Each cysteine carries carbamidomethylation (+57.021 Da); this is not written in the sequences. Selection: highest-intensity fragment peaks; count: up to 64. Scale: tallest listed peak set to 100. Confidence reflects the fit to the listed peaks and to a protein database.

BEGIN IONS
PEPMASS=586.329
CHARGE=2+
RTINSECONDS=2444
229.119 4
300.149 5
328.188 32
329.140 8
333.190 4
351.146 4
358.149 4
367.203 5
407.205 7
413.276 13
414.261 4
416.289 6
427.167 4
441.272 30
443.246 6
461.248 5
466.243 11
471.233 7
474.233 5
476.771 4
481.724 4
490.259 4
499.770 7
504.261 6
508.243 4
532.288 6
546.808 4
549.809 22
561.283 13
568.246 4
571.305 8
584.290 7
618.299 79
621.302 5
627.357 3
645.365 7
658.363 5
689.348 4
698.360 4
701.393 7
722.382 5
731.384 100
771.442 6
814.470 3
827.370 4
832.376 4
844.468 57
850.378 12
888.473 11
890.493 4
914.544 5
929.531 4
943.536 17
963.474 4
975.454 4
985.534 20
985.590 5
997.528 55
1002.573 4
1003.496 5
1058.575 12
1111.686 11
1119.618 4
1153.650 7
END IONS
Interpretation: LDVILGGGWNK - confident, 99%
PTMs: none; Chemical formula: C54H86N14O15; Calculated monoisotopic mass: 1170.6397 Da; Explained intensity: 50%; Neutral mass: 1170.643 Da
Assigned peaks: 504.261 y(4)+; 561.283 y(5)+; 618.299 y(6)+; 731.384 y(7)+; 844.468 y(8)+; 943.536 y(9)+; 1058.575 y(10)+; 229.119 b(2)+; 328.188 b(3)+; 441.272 b(4)+; 413.276 a(4)+; 358.149 int GWN

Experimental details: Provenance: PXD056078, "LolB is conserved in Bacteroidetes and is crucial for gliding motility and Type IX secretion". The analysed material came from Flavobacterium johnsoniae. Protein cleavage by trypsin. Instrument | timsTOF Pro.